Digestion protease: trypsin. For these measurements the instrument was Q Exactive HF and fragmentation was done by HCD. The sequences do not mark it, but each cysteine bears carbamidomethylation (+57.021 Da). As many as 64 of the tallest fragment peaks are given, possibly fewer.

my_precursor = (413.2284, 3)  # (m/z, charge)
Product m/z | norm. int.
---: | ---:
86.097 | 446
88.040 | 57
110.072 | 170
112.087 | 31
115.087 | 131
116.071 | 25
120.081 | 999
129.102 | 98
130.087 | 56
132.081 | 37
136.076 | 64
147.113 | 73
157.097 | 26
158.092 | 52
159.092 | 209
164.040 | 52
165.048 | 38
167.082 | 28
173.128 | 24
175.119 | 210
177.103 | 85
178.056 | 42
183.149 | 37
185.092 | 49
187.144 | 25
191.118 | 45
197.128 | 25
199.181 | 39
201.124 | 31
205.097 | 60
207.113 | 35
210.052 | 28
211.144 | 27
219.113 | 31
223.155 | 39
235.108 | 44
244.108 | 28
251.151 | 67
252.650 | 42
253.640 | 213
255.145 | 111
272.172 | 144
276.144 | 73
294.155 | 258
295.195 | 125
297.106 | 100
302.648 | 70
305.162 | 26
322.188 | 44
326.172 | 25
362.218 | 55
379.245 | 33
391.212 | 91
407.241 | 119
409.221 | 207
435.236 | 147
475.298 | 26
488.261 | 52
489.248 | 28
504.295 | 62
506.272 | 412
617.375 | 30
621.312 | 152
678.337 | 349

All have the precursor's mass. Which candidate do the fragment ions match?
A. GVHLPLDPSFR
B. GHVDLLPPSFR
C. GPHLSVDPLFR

A, that is, GVHLPLDPSFR. Number of matched b and y ions: 11 for A, 7 for B and 2 for C.

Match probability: 99%
Fragment assignments:
- 86.097: immonium L/I
- 88.040: immonium D
- 110.072: immonium H
- 112.087: immonium R-NH3
- 120.081: immonium F
- 129.102: a2
- 157.097: b2
- 158.092: y1-NH3
- 167.082: internal PS-H2O
- 175.119: y1
- 183.149: internal LP-CO
- 185.092: internal PS
- 207.113: internal SF-CO
- 211.144: internal LP
- 223.155: internal HL-CO
- 235.108: internal SF
- 251.151: internal HL
- 252.650: b5++
- 253.640: y4++
- 276.144: b3-H2O
- 294.155: b3
- 305.162: y2-NH3
- 322.188: y2
- 326.172: internal PLD
- 379.245: a4
- 391.212: y3-H2O
- 407.241: b4
- 409.221: y3
- 488.261: y4-H2O
- 489.248: y4-NH3
- 504.295: b5
- 506.272: y4
- 617.375: b6